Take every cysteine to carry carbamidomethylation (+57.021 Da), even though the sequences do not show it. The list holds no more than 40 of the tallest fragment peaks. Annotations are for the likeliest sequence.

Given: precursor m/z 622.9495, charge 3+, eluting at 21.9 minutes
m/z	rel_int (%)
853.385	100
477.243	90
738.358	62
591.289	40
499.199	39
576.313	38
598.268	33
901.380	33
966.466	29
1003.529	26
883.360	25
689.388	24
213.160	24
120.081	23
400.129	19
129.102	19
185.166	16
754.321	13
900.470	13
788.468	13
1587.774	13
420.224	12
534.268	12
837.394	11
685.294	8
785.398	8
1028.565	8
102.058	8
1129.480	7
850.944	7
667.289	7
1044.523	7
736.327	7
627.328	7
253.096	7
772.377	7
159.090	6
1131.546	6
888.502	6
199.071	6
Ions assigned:
420.224 y3 +SWK
534.268 y4 +N
591.289 y5 +G
738.358 y6 +F
853.385 y7 +D
966.466 y8 +L
253.096 b2 +DH
400.129 b3 +M(+15.99)
499.199 b4 +V
598.268 b5 +V
685.294 b6 +S
901.380 b8 +SE
1129.480 b10 +LD
667.289 b12^2 +FG
129.102 y1-H2O
754.321 b7-H2O
883.360 b8-H2O
120.081 imm F
159.090 imm W
Possible peptides:
#1 DHM(+15.99)VVSSELDFGNSWK | 0.99
PTMs: oxidation on M3; Elemental formula: C81H119N21O28S; Calculated monoisotopic mass: 1865.8254 Da; Error: +0.7 ppm; Intensity explained: 59%; Taxon: Homo sapiens; Neutral mass: 1865.827 Da; Residues whose order the peaks leave open: D1-H2, S7-E8, S14-K16

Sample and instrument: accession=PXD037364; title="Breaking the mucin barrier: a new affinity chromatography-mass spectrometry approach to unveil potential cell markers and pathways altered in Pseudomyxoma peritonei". Organisms in this study: Homo sapiens and Trypanosoma cruzi cruzi. Mucin homogenised, Con A then albumin/IgG depletion columns, acetone precipitation, EasyPep trypsin digestion; nanoLC on TripleTOF 6600+, pooled DDA runs for spectral library, samples by SWATH DIA. The enzyme used for digestion was trypsin. Run on TripleTOF 6600.